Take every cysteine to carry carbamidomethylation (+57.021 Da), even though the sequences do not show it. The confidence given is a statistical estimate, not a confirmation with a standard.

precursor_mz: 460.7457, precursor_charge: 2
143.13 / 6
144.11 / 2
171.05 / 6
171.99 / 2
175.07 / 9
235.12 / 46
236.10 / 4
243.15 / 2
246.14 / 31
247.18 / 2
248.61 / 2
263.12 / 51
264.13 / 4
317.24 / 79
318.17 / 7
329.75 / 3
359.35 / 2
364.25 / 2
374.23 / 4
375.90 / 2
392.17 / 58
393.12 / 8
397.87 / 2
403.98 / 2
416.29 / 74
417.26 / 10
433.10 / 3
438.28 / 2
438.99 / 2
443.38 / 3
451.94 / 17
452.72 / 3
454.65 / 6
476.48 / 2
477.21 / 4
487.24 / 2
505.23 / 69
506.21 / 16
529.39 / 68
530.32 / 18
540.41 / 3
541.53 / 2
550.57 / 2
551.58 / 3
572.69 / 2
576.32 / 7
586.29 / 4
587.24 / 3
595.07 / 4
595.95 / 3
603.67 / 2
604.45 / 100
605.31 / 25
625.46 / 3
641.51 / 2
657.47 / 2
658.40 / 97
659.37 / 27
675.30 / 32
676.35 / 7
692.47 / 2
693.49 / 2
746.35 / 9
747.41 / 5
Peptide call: DFELVAAR
Confidence: 0.99
Modified residues: none
Chemical formula: C41H65N11O13
Monoisotopic mass: 919.4763 Da
Precursor error: +0.6 ppm
Bond coverage: 6 of 7
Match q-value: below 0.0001
Fragment matches:
y1: 175.07
y2: 246.14
y3: 317.24
y4: 416.29
y5: 529.39
y6: 658.40
y6++: 329.75
b2: 263.12
b3: 392.17
b4: 505.23
b5: 604.45
b6: 675.30
b7: 746.35
b3-H2O: 374.23
b4-H2O: 487.24
b5-H2O: 586.29
a2: 235.12
a3: 364.25
a4: 477.21
a5: 576.32
precursor-H2O++: 451.94
b3 isotope: 393.12
y4 isotope: 417.26
b4 isotope: 506.21
y5 isotope: 530.32
b5 isotope: 605.31
y6 isotope: 659.37
b6 isotope: 676.35
b7 isotope: 747.41

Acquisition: Organism of origin: Cutibacterium granulosum DSM 20700. Digestion was done with trypsin. Spectra were recorded on Orbitrap Fusion Lumos using CID fragmentation. Fragments were measured at unit resolution, so match them within 0.5 m/z.